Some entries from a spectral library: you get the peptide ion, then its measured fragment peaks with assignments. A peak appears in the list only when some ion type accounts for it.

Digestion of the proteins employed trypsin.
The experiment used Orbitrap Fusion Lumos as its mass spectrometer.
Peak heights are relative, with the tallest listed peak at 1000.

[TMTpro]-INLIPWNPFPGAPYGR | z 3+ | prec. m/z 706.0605
(159.091 32) [Imm-W],
(217.133 91) [PF-CO internal],
(226.118 35) [PGA internal],
(245.128 30) [PF internal],
(256.144 176) [PW-CO internal],
(284.139 222) [PW internal],
(301.129 51) [WN internal],
(305.214 46) [whole tag],
(359.188 146) [y7++],
(390.304 32) [a1],
(398.181 336) [PWN internal],
(418.299 177) [b1],
(475.228 65) [y4-NH3],
(492.255 123) [y4],
(495.234 24) [PWNP internal],
(504.344 21) [a2],
(532.341 552) [b2],
(563.293 23) [y5],
(617.430 219) [a3],
(620.314 94) [y6],
(645.425 1000) [b3],
(700.337 78) [y7-NH3],
(717.366 859) [y7],
(730.515 110) [a4],
(758.508 791) [b4],
(847.402 18) [y8-NH3],
(864.434 78) [y8],
(944.463 31) [y9-NH3],
(961.486 729) [y9],
(1041.645 19) [b6],
(1058.506 21) [y10-NH3],
(1075.530 187) [y10],
(1155.678 26) [b7],
(1261.613 62) [y11],
(1341.635 28) [y12-NH3],
(1358.661 203) [y12]
Match confidence: high

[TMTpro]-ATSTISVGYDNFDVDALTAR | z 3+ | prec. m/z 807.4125
(136.076 226) [Imm-Y],
(305.214 287) [whole tag],
(376.254 212) [b1],
(531.324 584) [y5],
(564.328 266) [b3],
(637.386 265) [a4],
(646.355 552) [y6],
(647.367 525) [b4-H2O],
(665.379 1000) [b4],
(745.426 357) [y7],
(778.467 346) [b5],
(847.485 670) [b6-H2O],
(860.450 673) [y8],
(865.500 633) [b6],
(946.552 192) [b7-H2O],
(1007.514 311) [y9],
(1104.542 207) [y10-NH3],
(1121.562 353) [y10],
(1236.584 376) [y11],
(1399.670 267) [y12],
(1456.673 376) [y13]
Match confidence: high

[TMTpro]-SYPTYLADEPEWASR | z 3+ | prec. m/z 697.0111
(136.075 809) [Imm-Y],
(209.092 38) [EP-H2O internal],
(227.102 130) [EP internal],
(245.076 54) [DE internal],
(249.159 58) [YL-CO internal],
(262.151 61) [y2],
(277.154 50) [YL internal],
(300.155 54) [LAD internal],
(305.215 61) [whole tag],
(333.187 109) [y3],
(373.184 96) [y6++],
(392.246 254) [b1],
(413.181 59) [PEW internal],
(484.219 40) [PEWA internal],
(502.241 45) [y4-NH3],
(519.267 298) [y4],
(527.314 102) [a2],
(537.299 110) [b2-H2O],
(555.310 884) [b2],
(648.309 107) [y5],
(735.399 968) [b4-H2O],
(745.361 1000) [y6],
(753.410 717) [b4],
(856.392 121) [y7-H2O],
(874.403 412) [y7],
(888.477 191) [a5],
(898.461 129) [b5-H2O],
(916.473 536) [b5],
(989.429 448) [y8],
(1029.555 49) [b6],
(1042.456 54) [y9-H2O],
(1060.468 487) [y9],
(1173.545 174) [y10],
(1336.616 67) [y11]
Match confidence: high